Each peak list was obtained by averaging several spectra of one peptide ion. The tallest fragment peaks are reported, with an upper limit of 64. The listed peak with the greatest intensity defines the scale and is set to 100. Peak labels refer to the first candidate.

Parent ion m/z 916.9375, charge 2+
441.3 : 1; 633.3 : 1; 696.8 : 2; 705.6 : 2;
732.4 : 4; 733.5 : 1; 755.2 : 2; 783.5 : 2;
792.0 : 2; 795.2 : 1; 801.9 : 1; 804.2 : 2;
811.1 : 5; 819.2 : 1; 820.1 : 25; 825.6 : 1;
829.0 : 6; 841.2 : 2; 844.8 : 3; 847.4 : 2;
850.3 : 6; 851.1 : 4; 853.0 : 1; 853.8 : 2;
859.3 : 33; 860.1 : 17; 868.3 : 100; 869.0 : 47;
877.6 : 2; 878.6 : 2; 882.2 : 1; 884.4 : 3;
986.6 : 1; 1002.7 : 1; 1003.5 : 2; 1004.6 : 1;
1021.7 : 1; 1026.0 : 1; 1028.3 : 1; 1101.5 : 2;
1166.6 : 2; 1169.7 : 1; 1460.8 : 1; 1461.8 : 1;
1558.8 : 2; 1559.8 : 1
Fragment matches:
1558.8  b13
1166.6  y10-H3PO4
1460.8  b13-H3PO4
868.3  prec-H3PO4++
1461.8  b13-H3PO4 isotope
1559.8  b13 isotope
Interpretation: ILVDKYSS(ph)DVENDKK (prob. 0.60); alternatively ILVDKYS(ph)SDVENDKK (prob. 0.35)
The doubt is over which residue is modified.

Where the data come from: Sample origin: Plasmodium falciparum. Fragmentation mode: CID. Fragment masses are of low resolution, good to about 0.5 m/z.